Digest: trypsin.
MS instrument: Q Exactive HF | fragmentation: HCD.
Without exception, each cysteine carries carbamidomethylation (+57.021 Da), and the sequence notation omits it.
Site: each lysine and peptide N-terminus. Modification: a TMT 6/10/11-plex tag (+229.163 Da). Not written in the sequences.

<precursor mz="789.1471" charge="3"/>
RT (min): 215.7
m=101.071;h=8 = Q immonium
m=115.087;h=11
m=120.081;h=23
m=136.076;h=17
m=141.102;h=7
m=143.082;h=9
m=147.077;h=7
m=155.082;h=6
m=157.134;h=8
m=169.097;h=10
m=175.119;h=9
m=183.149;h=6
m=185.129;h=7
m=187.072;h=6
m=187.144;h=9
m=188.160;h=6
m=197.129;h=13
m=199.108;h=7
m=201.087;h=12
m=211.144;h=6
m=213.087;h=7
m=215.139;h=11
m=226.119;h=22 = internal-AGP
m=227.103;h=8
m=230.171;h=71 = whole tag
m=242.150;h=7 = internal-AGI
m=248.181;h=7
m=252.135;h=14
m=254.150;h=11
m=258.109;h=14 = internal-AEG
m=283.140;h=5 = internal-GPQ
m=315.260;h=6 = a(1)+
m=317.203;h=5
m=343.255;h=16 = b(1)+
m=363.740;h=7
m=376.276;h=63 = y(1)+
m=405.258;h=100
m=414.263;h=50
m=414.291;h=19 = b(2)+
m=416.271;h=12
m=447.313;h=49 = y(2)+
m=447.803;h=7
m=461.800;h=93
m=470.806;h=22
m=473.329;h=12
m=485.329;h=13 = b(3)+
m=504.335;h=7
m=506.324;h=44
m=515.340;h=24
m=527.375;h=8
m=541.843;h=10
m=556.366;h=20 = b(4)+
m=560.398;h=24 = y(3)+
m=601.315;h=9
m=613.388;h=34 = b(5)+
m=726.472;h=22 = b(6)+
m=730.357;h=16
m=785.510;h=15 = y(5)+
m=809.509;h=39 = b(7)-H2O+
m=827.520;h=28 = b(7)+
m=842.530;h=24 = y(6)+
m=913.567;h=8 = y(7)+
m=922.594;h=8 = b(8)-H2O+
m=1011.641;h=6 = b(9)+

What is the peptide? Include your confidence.
LAAAGITIAAEGALAGPQIAK 0.99

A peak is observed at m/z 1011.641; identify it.
Identity of m/z 1011.641: b(9)+ - the first 9 residues (LAAAGITIA), charge 1+.

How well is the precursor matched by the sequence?
The calculated value is m/z 789.1455, and the resulting error is +2.0 ppm.

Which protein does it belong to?
Nucleoside-diphosphate kinase (EMIHUDRAFT_239514, R1CLU3), residues 212 to 232; it is shared, with other genes numbering 1.